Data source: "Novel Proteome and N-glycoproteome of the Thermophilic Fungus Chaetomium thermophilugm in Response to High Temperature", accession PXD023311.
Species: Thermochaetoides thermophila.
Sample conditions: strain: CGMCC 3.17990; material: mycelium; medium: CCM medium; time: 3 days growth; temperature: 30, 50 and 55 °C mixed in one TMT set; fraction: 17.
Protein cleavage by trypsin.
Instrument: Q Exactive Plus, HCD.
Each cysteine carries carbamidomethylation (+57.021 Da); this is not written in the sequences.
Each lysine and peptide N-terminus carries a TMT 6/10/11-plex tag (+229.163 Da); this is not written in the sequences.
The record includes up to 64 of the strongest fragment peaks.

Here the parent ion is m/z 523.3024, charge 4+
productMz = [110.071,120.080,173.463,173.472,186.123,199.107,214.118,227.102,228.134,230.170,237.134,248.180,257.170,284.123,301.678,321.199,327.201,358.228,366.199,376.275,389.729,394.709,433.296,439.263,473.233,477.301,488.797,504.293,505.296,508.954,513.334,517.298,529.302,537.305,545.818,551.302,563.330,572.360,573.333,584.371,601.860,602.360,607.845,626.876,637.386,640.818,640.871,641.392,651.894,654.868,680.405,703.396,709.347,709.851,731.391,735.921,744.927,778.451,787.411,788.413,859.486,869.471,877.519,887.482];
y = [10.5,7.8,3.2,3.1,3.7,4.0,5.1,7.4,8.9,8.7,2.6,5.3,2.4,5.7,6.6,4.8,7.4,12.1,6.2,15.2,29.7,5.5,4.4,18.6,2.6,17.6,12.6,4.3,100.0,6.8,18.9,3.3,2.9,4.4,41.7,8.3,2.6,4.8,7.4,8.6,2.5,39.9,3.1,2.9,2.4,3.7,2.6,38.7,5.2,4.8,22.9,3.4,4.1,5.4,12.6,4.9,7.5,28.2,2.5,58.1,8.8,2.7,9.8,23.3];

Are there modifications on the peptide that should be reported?
Nope.

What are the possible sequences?
AGFPEGVINVVHGAHK [0.99]

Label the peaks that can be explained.
376.275 y(1), 513.334 y(2), 257.170 y(2)++, 584.371 y(3), 641.392 y(4), 321.199 y(4)++, 778.451 y(5), 389.729 y(5)++, 877.519 y(6), 439.263 y(6)++, 488.797 y(7)++, 545.818 y(8)++, 651.894 y(10)++, 680.405 y(11)++, 744.927 y(12)++, 529.302 y(13)+++, 358.228 b(2), 505.296 b(3), 731.391 b(5), 788.413 b(6), 887.482 b(7), 537.305 y(8)-NH3++, 735.921 y(12)-H2O++, 869.471 b(7)-H2O, 477.301 a(3), 703.396 a(5), 859.486 a(7), 186.123 internal NV-CO, 199.107 internal PE-CO, 214.118 internal NV, 227.102 internal PE, 228.134 internal IN, 237.134 internal VH, 284.123 internal PEG, 327.201 internal VIN, 110.071 immonium H, 120.080 immonium F, 230.170 whole tag